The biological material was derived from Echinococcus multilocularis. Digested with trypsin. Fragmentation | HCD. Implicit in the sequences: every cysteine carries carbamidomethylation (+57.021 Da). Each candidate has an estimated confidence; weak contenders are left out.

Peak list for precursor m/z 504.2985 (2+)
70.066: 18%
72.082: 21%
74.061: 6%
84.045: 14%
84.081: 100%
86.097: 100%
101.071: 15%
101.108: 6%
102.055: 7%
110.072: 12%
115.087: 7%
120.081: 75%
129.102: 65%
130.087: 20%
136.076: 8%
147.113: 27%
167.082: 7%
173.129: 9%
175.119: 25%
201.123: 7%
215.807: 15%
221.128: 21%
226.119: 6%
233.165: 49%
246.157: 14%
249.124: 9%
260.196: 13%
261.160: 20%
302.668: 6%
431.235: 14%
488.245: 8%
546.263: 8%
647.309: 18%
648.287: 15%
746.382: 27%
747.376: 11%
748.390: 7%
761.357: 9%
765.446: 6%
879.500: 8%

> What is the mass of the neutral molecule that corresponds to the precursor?
Taking the proton mass 1.00728 off the m/z and then multiplying by 2 gives 1006.582 Da.

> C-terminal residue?
Lysine [K].

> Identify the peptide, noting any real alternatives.
* KNASFSIIK, confident, 99%

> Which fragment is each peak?
84.08 = imm K-NH3, 86.10 = imm L/I, 120.08 = imm F, 129.10 = y1-H2O, 147.11 = y1, 130.09 = y1-NH3, 260.20 = y2, 879.50 = y8, 748.39 = b7, 101.11 = a1, 226.12 = b2-NH3, 765.45 = y7
Apparently also in the isolation window: FLVTDQQR (2+), giving 175.12 = y1, 261.16 = b2, 431.24 = y3, 546.26 = y4, 647.31 = y5, 746.38 = y6